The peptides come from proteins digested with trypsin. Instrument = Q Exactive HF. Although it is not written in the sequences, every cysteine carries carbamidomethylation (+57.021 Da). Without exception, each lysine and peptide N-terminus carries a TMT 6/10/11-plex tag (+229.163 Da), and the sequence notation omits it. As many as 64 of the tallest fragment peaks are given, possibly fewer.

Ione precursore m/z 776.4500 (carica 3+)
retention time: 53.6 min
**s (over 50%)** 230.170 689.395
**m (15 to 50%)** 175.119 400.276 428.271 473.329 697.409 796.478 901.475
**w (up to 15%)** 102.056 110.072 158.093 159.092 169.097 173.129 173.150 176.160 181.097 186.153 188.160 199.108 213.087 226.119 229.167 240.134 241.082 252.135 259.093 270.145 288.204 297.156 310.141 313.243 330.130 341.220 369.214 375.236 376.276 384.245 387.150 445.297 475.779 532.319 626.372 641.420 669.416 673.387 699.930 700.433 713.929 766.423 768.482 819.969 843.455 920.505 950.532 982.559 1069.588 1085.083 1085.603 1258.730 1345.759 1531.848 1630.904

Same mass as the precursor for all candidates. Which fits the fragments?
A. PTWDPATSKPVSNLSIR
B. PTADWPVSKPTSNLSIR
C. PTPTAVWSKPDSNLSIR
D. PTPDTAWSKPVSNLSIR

C, that is, PTPTAVWSKPDSNLSIR. The counts of b and y ions that match are 8 for A, 8 for B, 21 for C and 8 for D.

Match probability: 0.99
Marked peaks: 230.17 tag ion; 689.40 y6; 901.48 y8; 175.12 y1; 428.27 b2; 697.41 b5; 400.28 a2; 796.48 b6; 159.09 imm. W; 950.53 y15(2+); 626.37 b4; 1531.85 y11; 270.15 internal-PTA; 713.93 b9(2+); 669.42 a5; 1345.76 y10; 252.14 internal-PTA-H2O; 920.51 b13(2+); 819.97 b11(2+); 766.42 y11(2+); 158.09 y1-NH3; 181.10 internal-TP-H2O; 768.48 a6; 199.11 internal-TP; 673.39 y10(2+); 288.20 y2; 369.21 internal-PTAV; 213.09 internal-PD; 982.56 b7; 1258.73 y9; 445.30 internal-SK; 1069.59 b8; 1630.90 y12; 375.24 y3